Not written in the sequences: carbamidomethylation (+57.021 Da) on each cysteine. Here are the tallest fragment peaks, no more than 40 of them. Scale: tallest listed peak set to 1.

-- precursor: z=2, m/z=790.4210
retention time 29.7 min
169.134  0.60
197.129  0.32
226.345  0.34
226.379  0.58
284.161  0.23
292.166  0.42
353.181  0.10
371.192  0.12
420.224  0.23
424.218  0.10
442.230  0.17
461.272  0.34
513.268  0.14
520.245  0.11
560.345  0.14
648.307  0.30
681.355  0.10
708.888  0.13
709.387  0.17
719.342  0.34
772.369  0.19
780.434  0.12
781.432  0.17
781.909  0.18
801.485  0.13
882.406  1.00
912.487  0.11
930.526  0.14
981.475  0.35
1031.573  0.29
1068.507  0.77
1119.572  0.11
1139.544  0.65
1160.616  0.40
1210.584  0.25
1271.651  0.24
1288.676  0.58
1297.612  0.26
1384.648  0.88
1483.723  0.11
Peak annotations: 461.272 is y4, 560.345 is y5 +V, 801.485 is y7 +QL, 930.526 is y8 +E, 1031.573 is y9 +T, 1160.616 is y10 +E, 1288.676 is y11 +Q, 708.888 is y12(2+) +K, 292.166 is b2 +YK, 420.224 is b3 +Q, 1119.572 is b9, 1271.651 is y11-NH3, 781.909 is precursor-NH3(2+), 353.181 is int. EQL-H2O, 371.192 is int. EQL, 709.387 is y12(2+) isotope
Call: YKQETEQLVSNLK (99%)
PTMs: none | Elemental formula: C69H114N18O24 | Mass error: +1.3 ppm | Bond coverage: 8 of 12 | Organism: Homo sapiens | Precursor neutral mass: 1578.827 Da

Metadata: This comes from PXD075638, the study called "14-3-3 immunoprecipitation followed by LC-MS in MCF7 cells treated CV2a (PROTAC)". Source species: Homo sapiens. Pan-14-3-3 antibody immunoprecipitation from 1 mg lysate on protein A/G magnetic beads, on-bead trypsin digestion, C18 desalting; nanoLC C18 50 cm, 68 min gradient, Orbitrap Exploris 480, DDA HCD positive mode. Peptides were produced with trypsin as the protease. Spectra were acquired by HCD fragmentation; the instrument was Orbitrap Exploris 480.